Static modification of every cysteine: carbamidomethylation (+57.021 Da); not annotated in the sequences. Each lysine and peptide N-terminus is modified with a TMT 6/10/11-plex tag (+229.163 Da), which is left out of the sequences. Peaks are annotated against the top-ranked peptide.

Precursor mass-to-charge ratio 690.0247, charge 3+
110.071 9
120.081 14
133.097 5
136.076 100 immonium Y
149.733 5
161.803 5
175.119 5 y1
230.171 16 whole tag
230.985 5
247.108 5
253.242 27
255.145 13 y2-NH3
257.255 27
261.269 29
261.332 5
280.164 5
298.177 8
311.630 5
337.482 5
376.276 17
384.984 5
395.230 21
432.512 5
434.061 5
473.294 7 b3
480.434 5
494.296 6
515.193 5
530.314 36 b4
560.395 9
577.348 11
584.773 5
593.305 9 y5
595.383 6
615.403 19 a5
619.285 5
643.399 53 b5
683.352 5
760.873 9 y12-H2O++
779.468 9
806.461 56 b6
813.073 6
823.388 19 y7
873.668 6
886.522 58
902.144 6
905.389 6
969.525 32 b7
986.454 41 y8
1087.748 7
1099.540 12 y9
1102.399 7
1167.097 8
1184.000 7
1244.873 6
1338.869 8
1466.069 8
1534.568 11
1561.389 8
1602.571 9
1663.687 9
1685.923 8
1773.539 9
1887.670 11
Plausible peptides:
1. AATGIYYIYTEASYPR [0.99]
Molecular formula: C94[13C]4H143N20[15N]O28
Mass error: +0.3 ppm
Intensity explained: 47%
Cleavages seen: 9 of 15
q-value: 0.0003
Source protein: Uncharacterized protein (MGAL_10B032120, A0A8B6CYA5)
Protein positions: 733-748
Taxon: Mytilus galloprovincialis
Measured neutral mass: 2067.052 Da
Order not fixed by the main ion series: A1-T3, T10-E11, A12-P15

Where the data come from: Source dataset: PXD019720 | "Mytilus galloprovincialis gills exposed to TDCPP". Species of origin: Mytilus galloprovincialis. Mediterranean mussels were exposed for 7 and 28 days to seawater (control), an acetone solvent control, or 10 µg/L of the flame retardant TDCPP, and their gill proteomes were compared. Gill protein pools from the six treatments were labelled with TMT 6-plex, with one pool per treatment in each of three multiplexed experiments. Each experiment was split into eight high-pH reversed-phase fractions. The sample: run type: fraction series; material: gills; mixed conditions: control, solvent control (acetone) and TDCPP 10 µg/L at 7 and 28 days; extract: high pH reversed-phase peptide fraction; fraction: fraction 5. Digestion protease: trypsin. Measurements were performed with LTQ Orbitrap Elite as the instrument.